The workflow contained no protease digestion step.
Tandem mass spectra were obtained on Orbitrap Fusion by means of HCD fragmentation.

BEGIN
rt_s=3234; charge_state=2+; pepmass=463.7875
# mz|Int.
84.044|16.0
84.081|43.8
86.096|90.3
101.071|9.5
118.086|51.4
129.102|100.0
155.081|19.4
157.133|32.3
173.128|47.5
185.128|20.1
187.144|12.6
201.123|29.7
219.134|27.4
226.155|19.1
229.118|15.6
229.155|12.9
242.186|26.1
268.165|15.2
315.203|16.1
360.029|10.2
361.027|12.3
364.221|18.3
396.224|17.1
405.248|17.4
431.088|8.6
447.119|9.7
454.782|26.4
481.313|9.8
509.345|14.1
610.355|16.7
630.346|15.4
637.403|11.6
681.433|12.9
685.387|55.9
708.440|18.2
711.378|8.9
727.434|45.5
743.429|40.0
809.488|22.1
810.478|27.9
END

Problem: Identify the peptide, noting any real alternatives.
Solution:
  KLPGLQATV [high, 99%]

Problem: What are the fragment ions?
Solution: Imm-Q-NH3 = 84.044; Imm-K-NH3 = 84.081; Imm-L/I = 86.096; Imm-Q = 101.071; y1 = 118.086; y2-H2O = 201.123; y2 = 219.134; b2 = 242.186; LPG internal = 268.165; PGLQ internal = 396.224; b8++ = 405.248; precursor-H2O++ = 454.782; b5 = 509.345; b6 = 637.403; y7 = 685.387; b7 = 708.440; b8 = 809.488

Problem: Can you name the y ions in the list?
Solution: y1, y2 and y7.

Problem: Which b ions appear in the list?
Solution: b2, b5, b6, b7 and b8.

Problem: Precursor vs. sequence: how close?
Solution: Computed m/z 463.7871, giving +0.8 ppm error.